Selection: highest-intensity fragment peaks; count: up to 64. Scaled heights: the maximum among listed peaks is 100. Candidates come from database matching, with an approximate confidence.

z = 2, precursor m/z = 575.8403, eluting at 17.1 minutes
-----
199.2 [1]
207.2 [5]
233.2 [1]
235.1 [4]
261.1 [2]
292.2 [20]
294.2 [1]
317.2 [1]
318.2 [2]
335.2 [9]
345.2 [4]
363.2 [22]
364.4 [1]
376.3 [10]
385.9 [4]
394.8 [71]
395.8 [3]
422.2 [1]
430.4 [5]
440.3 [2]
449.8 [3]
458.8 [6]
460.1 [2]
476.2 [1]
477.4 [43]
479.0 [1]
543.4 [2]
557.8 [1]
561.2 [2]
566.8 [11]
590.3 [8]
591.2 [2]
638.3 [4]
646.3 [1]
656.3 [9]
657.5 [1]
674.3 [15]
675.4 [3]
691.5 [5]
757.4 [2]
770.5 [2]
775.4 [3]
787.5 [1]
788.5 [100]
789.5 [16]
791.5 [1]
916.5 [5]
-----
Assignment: SFGAPTITK[TMT6plex]
Chance of being right: 0.99
Elemental formula: C50[13C]4H88N11[15N]O15
Precursor error: +5.5 ppm
Intensity explained: 93%
Bonds covered: 7 of 8
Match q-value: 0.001
Neutral mass: 1149.666 Da
Order not fixed by the main ion series: S1-F2
Labelled peaks: y1 (376.3), y2 (477.4), y3 (590.3), y4 (691.5), y5 (788.5), y5(2+) (394.8), y6(2+) (430.4), y7 (916.5), y7(2+) (458.8), b2 (235.1), b3 (292.2), b4 (363.2), b6 (561.2), b7 (674.3), b8 (775.4), y5-H2O (770.5), y5-H2O(2+) (385.9), y7-H2O(2+) (449.8), b4-H2O (345.2), b7-H2O (656.3), b8-H2O (757.4), a2 (207.2), a4 (335.2), prec-H2O(2+) (566.8), y3 13C (591.2), b7-H2O 13C (657.5), b7 13C (675.4), y5 13C (789.5)

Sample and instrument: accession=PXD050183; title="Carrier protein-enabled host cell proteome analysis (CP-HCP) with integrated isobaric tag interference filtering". The sample comes from Escherichia coli. Proteins were digested with trypsin. Spectra were acquired by CID fragmentation; the instrument was Orbitrap Fusion. Fragment m/z values are accurate only to about 0.5.